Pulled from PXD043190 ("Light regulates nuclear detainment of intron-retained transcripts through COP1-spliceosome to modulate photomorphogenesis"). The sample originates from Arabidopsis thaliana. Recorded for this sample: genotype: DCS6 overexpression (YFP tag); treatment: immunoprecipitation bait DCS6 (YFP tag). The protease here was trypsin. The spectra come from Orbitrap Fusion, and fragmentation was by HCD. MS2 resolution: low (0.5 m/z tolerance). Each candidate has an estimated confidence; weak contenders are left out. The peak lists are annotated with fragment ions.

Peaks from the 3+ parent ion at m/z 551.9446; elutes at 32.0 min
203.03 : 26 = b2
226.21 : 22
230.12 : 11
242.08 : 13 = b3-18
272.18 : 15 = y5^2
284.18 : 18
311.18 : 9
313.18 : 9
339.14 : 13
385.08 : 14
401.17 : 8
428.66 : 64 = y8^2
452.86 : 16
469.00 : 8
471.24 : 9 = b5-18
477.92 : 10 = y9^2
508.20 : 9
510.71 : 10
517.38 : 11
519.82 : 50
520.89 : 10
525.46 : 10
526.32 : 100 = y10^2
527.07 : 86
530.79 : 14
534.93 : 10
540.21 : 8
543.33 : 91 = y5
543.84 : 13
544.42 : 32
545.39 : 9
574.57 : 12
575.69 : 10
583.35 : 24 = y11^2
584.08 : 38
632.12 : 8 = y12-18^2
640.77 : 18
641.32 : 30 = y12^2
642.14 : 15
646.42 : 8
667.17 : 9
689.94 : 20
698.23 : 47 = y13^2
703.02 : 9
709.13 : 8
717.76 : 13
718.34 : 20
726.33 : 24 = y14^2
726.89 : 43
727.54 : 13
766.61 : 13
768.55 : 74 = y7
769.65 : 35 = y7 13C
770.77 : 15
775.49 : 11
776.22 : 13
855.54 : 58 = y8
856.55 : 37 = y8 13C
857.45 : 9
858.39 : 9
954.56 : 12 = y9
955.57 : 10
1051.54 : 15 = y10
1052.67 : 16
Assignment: DSGNDNPVSPKPGTLR
Chance of being right: 99%
Mods: none
Monoisotopic mass: 1652.8118 Da
Bond coverage: 9 of 15
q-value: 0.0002
Observed mass: 1652.812 Da
Cleavage: one end was not made by the enzyme